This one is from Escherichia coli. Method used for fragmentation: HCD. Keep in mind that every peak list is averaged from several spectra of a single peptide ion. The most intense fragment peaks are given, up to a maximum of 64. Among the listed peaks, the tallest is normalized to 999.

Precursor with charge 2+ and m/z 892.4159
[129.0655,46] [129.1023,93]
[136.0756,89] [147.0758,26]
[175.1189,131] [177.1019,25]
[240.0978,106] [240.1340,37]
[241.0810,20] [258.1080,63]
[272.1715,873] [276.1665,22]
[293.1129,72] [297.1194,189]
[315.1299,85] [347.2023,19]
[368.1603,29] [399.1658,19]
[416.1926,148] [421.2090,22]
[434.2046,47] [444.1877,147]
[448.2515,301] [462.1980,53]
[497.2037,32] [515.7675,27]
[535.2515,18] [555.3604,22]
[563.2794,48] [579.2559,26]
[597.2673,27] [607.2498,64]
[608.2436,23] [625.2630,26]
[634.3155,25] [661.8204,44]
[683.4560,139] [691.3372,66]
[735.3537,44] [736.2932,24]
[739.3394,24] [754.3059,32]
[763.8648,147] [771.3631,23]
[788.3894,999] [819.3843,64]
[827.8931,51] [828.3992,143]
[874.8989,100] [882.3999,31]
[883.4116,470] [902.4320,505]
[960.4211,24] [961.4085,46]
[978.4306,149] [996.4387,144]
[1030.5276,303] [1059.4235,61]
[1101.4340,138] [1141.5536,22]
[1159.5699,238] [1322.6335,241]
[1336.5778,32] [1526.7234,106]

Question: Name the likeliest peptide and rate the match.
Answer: EQGFYEKNPGADTATR (prob. 99%)

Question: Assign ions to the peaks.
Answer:
129.0655: GA internal
136.0756: Imm-Y
175.1189: y1
240.0978: b2-18
241.0810: b2-17
258.1080: b2
276.1665: y2
293.1129: YE internal
297.1194: b3-18
315.1299: b3
347.2023: y3
368.1603: GFY internal
421.2090: YEK internal
434.2046: a4
444.1877: b4-18
448.2515: y4
462.1980: b4
497.2037: GFYE internal
515.7675: y10^2
535.2515: YEKN internal
563.2794: y5
597.2673: a5
607.2498: b5-18
608.2436: b5-18+i
625.2630: b5
634.3155: y6
661.8204: y12^2
691.3372: y7
735.3537: y13^2
736.2932: b6-18
754.3059: b6
763.8648: y14^2
771.3631: y8-17
788.3894: y8
819.3843: y15-17^2
827.8931: y15^2
882.3999: b7
883.4116: parent-18^2
902.4320: y9
978.4306: b8-18
996.4387: b8
1030.5276: y10
1141.5536: y11-18
1159.5699: y11
1322.6335: y12
1336.5778: b12
1526.7234: y14

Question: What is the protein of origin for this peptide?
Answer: sn-glycerol-3-phosphate-binding periplasmic protein UgpB (ugpB, P0AG80), residues 359 to 374.